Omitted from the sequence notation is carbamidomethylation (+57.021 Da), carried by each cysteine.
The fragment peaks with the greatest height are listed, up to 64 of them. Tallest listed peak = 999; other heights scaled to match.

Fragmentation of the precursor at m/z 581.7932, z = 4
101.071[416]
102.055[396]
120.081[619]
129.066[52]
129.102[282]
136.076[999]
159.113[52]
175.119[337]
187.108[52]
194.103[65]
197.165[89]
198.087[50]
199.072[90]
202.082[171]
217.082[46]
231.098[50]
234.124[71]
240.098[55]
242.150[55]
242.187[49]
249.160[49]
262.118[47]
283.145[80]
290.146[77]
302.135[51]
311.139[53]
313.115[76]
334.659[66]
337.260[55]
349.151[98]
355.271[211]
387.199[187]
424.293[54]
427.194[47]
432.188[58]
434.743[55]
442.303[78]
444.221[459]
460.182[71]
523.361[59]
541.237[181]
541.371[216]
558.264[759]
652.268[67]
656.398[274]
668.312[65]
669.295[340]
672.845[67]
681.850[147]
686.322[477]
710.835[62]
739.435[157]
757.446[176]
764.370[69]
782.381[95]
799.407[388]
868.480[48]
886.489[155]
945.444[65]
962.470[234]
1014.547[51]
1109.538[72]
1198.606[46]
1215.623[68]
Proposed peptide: KLISVDTEQSNFYLQNGPDR (secure, 99%)
Modified residues: none; Monoisotopic mass: 2323.1444 Da; Share of listed intensity explained: 91%; Residues the ladder does not order: K1-L2, S10-N11
Identified fragments:
101.071[416] immonium Q
102.055[396] immonium E
120.081[619] immonium F
129.066[52] ?
129.102[282] ?
136.076[999] immonium Y
159.113[52] internal SV-CO
175.119[337] y1
187.108[52] internal SV
194.103[65] y3^2
197.165[89] ?
198.087[50] ?
199.072[90] internal DT-H2O
202.082[171] internal SN
217.082[46] internal DT
231.098[50] internal TE
234.124[71] internal NF-CO
240.098[55] ?
242.150[55] internal LQ
242.187[49] b2
249.160[49] ?
262.118[47] internal NF
283.145[80] internal FY-CO
290.146[77] y2
302.135[51] internal SVD
311.139[53] internal FY
313.115[76] ?
334.659[66] y6-H2O^2
337.260[55] b3-H2O
349.151[98] internal SNF
355.271[211] b3
387.199[187] y3
424.293[54] b4-H2O
427.194[47] y4-NH3
432.188[58] ?
434.743[55] b8-H2O^2
442.303[78] b4
444.221[459] y4
460.182[71] ?
523.361[59] b5-H2O
541.237[181] y5-NH3
541.371[216] b5
558.264[759] y5
652.268[67] ?
656.398[274] b6
668.312[65] y6-H2O
669.295[340] y6-NH3
672.845[67] b12-H2O^2
681.850[147] b12^2
686.322[477] y6
710.835[62] y12-H2O^2
739.435[157] b7-H2O
757.446[176] b7
764.370[69] ?
782.381[95] y7-NH3
799.407[388] y7
868.480[48] b8-H2O
886.489[155] b8
945.444[65] y8-NH3
962.470[234] y8
1014.547[51] b9
1109.538[72] y9
1198.606[46] b11-NH3
1215.623[68] b11

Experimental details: The sample under study is from Mus musculus. Conditions of this sample: material: blood plasma. The protease used was trypsin. Peptide fragmentation: HCD.